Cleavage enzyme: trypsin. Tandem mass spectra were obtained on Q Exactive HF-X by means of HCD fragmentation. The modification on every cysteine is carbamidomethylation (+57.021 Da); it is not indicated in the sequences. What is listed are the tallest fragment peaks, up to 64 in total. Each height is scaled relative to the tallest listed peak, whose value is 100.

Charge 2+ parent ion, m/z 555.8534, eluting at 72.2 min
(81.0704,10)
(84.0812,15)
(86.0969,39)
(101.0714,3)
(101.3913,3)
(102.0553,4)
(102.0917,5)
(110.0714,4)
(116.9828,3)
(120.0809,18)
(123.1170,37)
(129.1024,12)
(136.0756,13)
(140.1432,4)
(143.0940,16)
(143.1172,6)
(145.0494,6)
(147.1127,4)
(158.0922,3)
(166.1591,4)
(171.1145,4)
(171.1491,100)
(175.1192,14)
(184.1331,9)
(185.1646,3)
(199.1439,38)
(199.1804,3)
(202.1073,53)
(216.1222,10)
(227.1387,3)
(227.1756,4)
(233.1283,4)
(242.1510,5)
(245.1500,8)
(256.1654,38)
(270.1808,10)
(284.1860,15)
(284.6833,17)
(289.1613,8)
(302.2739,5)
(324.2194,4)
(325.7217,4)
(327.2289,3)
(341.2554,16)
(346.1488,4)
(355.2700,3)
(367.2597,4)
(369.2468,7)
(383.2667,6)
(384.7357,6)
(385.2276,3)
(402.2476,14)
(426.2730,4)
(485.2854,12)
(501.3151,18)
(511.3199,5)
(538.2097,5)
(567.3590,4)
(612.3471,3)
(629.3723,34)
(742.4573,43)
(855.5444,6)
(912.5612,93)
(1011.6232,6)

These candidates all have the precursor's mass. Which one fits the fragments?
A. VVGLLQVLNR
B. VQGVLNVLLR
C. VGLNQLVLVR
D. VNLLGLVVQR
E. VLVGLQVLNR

VVGLLQVLNR (A). The counts of b and y ions that match are 12 for A, 2 for B, 3 for C, 4 for D and 8 for E.

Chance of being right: 99%
Peak assignments:
m/z 86.0969: imm(L/I)
m/z 101.0714: imm(Q)
m/z 143.1172: int GL-CO
m/z 158.0922: y(1)-NH3
m/z 171.1145: int GL
m/z 171.1491: a(2)
m/z 175.1192: y(1)
m/z 199.1439: b(2)
m/z 199.1804: int LL-CO
m/z 227.1756: int LL
m/z 242.1510: int LQ
m/z 256.1654: b(3)
m/z 270.1808: int VGL
m/z 289.1613: y(2)
m/z 341.2554: a(4)
m/z 369.2468: b(4)
m/z 383.2667: int VGLL
m/z 402.2476: y(3)
m/z 501.3151: y(4)
m/z 612.3471: y(5)-NH3
m/z 629.3723: y(5)
m/z 742.4573: y(6)
m/z 855.5444: y(7)
m/z 912.5612: y(8)
m/z 1011.6232: y(9)